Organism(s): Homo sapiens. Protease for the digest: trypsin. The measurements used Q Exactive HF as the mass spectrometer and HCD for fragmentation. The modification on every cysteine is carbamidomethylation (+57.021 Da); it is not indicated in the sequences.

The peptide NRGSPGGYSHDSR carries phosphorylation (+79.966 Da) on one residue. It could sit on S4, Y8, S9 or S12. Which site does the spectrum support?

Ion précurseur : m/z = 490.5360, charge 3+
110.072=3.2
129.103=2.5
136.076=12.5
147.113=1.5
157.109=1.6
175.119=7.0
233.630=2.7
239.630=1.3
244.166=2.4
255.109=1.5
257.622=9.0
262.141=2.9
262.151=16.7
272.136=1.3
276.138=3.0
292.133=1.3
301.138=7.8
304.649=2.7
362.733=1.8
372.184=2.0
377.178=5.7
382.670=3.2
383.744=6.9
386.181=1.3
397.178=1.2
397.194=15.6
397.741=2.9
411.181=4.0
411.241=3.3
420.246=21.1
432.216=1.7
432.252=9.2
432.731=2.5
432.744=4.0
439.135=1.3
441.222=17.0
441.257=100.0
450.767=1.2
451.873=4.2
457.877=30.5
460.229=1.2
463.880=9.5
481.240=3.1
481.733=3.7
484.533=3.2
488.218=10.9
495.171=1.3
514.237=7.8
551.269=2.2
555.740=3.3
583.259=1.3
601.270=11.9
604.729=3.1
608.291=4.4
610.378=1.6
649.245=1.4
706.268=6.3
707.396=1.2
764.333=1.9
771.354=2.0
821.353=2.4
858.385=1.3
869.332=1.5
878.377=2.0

S4 carries the modification: NRGS[Phospho]PGGYSHDSR. y7^2 at 411.181, y9^2 at 488.218 and b7 at 706.268 can be explained by S4 but not by Y8. Ion(s) y5^2 at 301.138, y9^2 at 488.218 and y5 at 601.270: match for S4, no match for S9. y2 at 262.151, y9^2 at 488.218 and y5 at 601.270 will fit S4 but will not fit S12.

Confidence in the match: almost certain
Interpreted peaks: {"110.072": "Imm-H", "136.076": "Imm-Y", "157.109": "y1-H2O", "175.119": "y1", "257.622": "y4^2", "262.151": "y2", "276.138": "b6-H3PO4^2", "292.133": "y5-H2O^2", "301.138": "y5^2", "304.649": "b7-H3PO4^2", "377.178": "y3", "382.670": "y6^2", "386.181": "b8-H3PO4^2", "397.194": "b4-H3PO4", "411.181": "y7^2", "457.877": "precursor-H3PO4^3", "484.533": "precursor-H2O^3", "488.218": "y9^2", "495.171": "b4", "514.237": "y4", "551.269": "b6-H3PO4", "555.740": "b11-H3PO4^2", "583.259": "y5-H2O", "601.270": "y5", "604.729": "b11^2", "608.291": "b7-H3PO4", "649.245": "b6", "706.268": "b7", "764.333": "y6", "771.354": "b8-H3PO4", "821.353": "y7", "858.385": "b9-H3PO4", "869.332": "b8", "878.377": "y8"}